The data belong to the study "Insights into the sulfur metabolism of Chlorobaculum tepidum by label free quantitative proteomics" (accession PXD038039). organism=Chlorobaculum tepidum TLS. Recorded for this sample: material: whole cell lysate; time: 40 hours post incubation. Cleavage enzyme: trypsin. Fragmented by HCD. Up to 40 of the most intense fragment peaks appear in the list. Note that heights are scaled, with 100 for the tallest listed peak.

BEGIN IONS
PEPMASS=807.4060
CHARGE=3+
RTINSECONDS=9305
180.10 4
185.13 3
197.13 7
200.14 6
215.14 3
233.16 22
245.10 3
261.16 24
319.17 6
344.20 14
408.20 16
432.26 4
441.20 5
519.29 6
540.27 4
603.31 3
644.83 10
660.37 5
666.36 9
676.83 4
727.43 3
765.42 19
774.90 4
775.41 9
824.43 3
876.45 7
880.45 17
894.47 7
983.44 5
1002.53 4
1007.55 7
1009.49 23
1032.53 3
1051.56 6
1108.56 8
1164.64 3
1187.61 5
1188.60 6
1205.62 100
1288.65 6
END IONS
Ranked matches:
1. LTLSHDGGILITSEPFDFDASGK | weak
Measured neutral mass: 2419.196 Da
Peak annotations: 197.13 -> b2-H2O, 215.14 -> b2, 344.20 -> y4-H2O, 876.45 -> b9-H2O, 894.47 -> b9, 983.44 -> y9, 1007.55 -> b10